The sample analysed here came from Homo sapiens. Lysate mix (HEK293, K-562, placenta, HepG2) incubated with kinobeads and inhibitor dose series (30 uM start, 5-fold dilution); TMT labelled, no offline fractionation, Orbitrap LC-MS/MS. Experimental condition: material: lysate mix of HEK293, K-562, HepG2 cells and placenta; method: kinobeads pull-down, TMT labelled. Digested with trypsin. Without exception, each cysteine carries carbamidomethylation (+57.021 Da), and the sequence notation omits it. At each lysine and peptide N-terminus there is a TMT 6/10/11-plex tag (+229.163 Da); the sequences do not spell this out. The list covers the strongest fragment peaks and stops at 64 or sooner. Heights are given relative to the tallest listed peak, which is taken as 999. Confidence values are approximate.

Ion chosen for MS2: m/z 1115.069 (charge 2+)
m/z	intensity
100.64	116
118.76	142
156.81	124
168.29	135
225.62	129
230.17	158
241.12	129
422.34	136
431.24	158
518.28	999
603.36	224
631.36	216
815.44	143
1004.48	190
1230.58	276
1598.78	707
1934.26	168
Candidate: NSSIPSALPEPMTASEAAAR (0.90)
PTMs: only the fixed ones
Calculated monoisotopic mass: 2228.1310 Da
Share of listed intensity explained: 74%
Bond coverage: 6 of 19
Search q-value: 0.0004
Taxon: Homo sapiens
Observed mass: 2228.123 Da
Residues the ladder does not order: N1-S2, P5-S6, A7-L8, P9-E10, P11-R20
What each peak is: 1004.48 y10, 1230.58 y12, 1598.78 y16, 431.24 b2, 518.28 b3, 631.36 b4, 815.44 b6, 603.36 a4, 230.17 cleaved tag